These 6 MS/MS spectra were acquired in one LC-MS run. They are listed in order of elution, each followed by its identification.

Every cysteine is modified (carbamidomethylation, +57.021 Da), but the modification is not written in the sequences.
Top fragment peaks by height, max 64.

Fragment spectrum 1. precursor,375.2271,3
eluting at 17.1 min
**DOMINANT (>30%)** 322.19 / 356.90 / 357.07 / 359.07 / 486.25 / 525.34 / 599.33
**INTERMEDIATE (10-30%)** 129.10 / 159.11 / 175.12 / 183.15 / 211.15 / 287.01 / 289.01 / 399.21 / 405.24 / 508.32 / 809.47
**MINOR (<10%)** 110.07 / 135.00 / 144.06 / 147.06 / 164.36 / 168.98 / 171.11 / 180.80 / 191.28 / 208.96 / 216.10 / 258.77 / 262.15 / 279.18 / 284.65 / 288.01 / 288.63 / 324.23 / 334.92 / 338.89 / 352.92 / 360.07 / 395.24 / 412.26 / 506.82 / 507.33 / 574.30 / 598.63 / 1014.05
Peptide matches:
- KSVPIISHSR (prob. 0.99)
Precursor mass error: +7.6 ppm
Backbone bonds with an ion: 7 of 9
Peak labels:
y4 486.25
y5 599.33
b5 525.34
y3 399.21
b5-17 508.32
y7^2+ 405.24
y1 175.12
y7 809.47
b5-18 507.33
y2 262.15
b4 412.26
internal-PII 324.23
b4-17 395.24
imm H 110.07

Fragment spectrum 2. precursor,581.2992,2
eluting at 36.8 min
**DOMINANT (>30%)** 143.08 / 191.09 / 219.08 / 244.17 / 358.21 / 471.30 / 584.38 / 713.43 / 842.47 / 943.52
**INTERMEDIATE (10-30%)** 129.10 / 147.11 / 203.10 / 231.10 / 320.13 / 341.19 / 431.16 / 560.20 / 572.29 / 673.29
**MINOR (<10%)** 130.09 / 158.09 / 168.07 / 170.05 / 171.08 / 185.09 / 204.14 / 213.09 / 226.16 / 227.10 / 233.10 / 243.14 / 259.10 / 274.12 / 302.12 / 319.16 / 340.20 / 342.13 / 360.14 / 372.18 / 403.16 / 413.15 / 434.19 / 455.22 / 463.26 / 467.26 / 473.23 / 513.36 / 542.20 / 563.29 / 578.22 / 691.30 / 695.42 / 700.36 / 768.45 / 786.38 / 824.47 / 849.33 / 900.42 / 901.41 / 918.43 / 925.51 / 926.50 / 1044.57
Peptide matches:
- SMTEEILNPK (prob. 0.99)
Precursor mass error: +7.8 ppm
Backbone bonds with an ion: 8 of 9
Peak labels:
y8 943.52
y6 713.43
a2 191.09
y3 358.21
y2 244.17
b2 219.08
y7 842.47
y5 584.38
y4 471.30
internal-TE 231.10
b3 320.13
internal-TE-28 203.10
prec-18^2+ 572.29
b5-18 560.20
y1 147.11
y3-17 341.19
b6-18 673.29
y1-18 129.10
b4-18 431.16
y8-18^2+ 463.26
internal-TEE 360.14
internal-TE-18 213.09
b3-18 302.12
y2-18 226.16
b7-18 786.38
b5 578.22
b6 691.30
internal-TEE-18 342.13
internal-TEEI 473.23
b8-17 901.41
y6-18 695.42
y1-17 130.09
internal-MT 233.10
y8-18 925.51
internal-EEI 372.18
internal-EI 243.14
b8-18 900.42
b8 918.43
y7-18 824.47
internal-EE 259.10

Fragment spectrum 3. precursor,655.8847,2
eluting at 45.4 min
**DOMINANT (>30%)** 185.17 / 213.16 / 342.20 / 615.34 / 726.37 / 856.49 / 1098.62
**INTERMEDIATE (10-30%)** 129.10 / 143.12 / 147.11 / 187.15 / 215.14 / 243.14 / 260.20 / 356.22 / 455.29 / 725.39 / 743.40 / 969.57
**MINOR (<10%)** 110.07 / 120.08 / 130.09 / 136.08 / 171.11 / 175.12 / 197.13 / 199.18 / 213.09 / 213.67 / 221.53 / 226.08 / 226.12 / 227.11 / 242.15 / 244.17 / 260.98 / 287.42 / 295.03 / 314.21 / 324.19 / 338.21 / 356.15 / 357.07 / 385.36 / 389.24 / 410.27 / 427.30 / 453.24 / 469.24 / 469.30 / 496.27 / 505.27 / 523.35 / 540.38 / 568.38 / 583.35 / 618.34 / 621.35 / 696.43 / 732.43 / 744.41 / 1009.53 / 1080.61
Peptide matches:
- VLEILQPEEIK (prob. 0.99)
Precursor mass error: +4.2 ppm
Backbone bonds with an ion: 8 of 10
Peak labels:
y5 615.34
a2 185.17
y7 856.49
b2 213.16
b3 342.20
y9 1098.62
y6-17 726.37
y8 969.57
b4 455.29
y6 743.40
internal-LE 243.14
y1-18 129.10
y6-18 725.39
internal-LE-28 215.14
internal-LEI 356.22
y1 147.11
y2 260.20
internal-LQ 242.15
y1-17 130.09
internal-PEE 356.15
a4 427.30
internal-LEI-18 338.21
y9-18 1080.61
b5 568.38
internal-PE 227.11
internal-QP 226.12
y3 389.24
b6 696.43
a5 540.38
b3-18 324.19
internal-LEIL 469.30
a3 314.21

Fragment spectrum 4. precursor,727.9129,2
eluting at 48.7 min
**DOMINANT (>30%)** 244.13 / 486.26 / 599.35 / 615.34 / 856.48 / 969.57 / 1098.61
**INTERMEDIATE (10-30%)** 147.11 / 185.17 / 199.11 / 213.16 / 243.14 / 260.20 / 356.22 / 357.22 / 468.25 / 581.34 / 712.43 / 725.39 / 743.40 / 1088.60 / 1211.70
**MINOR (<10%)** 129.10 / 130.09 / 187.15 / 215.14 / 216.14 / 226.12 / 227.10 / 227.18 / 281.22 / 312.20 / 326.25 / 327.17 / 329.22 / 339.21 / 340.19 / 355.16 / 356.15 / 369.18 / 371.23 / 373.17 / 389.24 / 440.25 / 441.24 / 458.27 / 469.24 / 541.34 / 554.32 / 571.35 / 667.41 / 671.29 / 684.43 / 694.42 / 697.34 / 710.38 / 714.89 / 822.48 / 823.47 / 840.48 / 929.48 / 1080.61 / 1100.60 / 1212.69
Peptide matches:
- SGVLEILQPEEIK (prob. 0.99)
Precursor mass error: +5.8 ppm
Backbone bonds with an ion: 9 of 12
Peak labels:
y5 615.34
y7 856.48
y8 969.57
b3 244.13
y9 1098.61
b5 486.26
b6 599.35
y6 743.40
internal-VL 213.16
b5-18 468.25
internal-VL-28 185.17
internal-LE 243.14
y6-18 725.39
b7 712.43
b4 357.22
y10 1211.70
b6-18 581.34
y2 260.20
internal-PE-28 199.11
internal-LEI 356.22
y1 147.11
internal-LE-28 215.14
internal-PE 227.10
a6 571.35
y1-18 129.10
b7-18 694.42
b3-18 226.12
internal-QPE 355.16
a5 458.27
a4 329.22
internal-PEE 356.15
y1-17 130.09
y3-18 371.23
y3 389.24
b4-18 339.21
b8-18 822.48
a7 684.43
y9-18 1080.61
b8-17 823.47
internal-IL 227.18
a3 216.14

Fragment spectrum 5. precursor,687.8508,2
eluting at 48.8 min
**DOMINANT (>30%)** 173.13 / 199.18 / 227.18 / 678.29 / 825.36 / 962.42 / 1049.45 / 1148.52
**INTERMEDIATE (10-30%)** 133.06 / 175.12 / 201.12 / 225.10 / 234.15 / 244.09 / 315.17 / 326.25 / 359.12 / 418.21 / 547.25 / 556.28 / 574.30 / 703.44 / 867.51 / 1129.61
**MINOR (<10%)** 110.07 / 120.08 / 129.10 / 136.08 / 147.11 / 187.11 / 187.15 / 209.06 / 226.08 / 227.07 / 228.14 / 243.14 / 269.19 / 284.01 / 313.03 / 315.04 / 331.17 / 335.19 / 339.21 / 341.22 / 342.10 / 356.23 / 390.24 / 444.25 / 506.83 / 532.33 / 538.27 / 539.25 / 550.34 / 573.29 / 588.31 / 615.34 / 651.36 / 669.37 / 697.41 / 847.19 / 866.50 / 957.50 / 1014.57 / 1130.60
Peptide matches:
- LLVSHFMENER (prob. 0.99)
Precursor mass error: +7.9 ppm
Backbone bonds with an ion: 8 of 10
Peak labels:
y6 825.36
y8 1049.45
b2 227.18
a2 199.18
y5 678.29
y9 1148.52
y7 962.42
internal-EN 244.09
y1 175.12
internal-SH 225.10
y4 547.25
y3 418.21
b3 326.25
b5 550.34
imm H 110.07
b5-18 532.33
b6 697.41
internal-EN-18 226.08
b8 957.50
imm F 120.08
internal-VS 187.11

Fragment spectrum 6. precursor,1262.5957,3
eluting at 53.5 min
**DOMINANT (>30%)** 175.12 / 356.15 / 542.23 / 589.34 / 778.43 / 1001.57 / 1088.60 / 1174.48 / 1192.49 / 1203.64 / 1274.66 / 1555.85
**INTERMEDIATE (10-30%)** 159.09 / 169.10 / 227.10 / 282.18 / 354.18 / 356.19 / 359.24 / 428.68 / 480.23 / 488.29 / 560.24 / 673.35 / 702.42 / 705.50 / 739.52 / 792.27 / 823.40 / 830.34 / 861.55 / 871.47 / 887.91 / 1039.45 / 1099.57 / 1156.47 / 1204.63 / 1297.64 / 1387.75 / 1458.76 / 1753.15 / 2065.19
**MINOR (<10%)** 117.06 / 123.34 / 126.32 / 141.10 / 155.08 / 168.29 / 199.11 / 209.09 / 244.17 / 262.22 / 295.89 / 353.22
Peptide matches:
- PGAQEMSESSSTPGNGATPEEWPALADSPTTLTEALR (prob. 0.99)
Precursor mass error: +7.4 ppm
Backbone bonds with an ion: 17 of 36
Peak labels:
y10 1088.60
y12 1274.66
y9 1001.57
y11 1203.64
y5 589.34
b12-18 1174.48
y15 1555.85
internal-PEE 356.15
internal-PEEW 542.23
b12 1192.49
y15^2+ 778.43
y1 175.12
y4 488.29
y16^2+ 871.47
y3 359.24
y25^2+ 1297.64
internal-PA 169.10
y20^2+ 1099.57
y13 1387.75
y6 702.42
b8 830.34
b4 354.18
imm W 159.09
internal-PE 227.10
internal-PAL 282.18
internal-PA-28 141.10
internal-PALA 353.22
internal-TP 199.11
b2 155.08
internal-PE-18 209.09

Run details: Taxon: Homo sapiens. Peptides were fragmented with HCD.